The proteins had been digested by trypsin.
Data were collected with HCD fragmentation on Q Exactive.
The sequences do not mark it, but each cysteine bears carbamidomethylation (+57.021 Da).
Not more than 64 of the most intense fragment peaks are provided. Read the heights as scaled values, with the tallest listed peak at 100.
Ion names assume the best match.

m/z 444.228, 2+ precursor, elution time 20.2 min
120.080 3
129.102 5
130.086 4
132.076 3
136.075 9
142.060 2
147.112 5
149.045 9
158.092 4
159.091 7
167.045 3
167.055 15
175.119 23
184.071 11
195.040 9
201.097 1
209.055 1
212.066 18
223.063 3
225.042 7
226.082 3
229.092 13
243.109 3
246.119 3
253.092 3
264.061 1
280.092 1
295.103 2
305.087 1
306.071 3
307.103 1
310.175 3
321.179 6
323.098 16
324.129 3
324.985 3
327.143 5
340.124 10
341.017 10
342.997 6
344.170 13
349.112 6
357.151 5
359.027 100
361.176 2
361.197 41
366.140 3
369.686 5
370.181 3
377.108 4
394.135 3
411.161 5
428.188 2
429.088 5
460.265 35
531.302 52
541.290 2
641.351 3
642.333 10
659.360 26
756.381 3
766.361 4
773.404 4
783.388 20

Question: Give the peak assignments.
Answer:
- 175.119: y1 +R
- 361.197: y2 +W
- 460.265: y3 +V
- 531.302: y4 +A
- 659.360: y5 +Q
- 773.404: y6 +N
- 229.092: b2 +NN
- 357.151: b3 +Q
- 428.188: b4 +A
- 158.092: y1-NH3
- 344.170: y2-NH3
- 642.333: y5-NH3
- 756.381: y6-NH3
- 212.066: b2-NH3
- 340.124: b3-NH3
- 411.161: b4-NH3
- 201.097: a2
- 243.109: int. NQ
- 159.091: immonium W

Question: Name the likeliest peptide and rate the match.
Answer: NNQAVWR, 99%

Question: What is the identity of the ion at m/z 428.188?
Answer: The peak at m/z 428.188 is assigned to b4, which represents the first 4 residues (NNQA), charge 1+.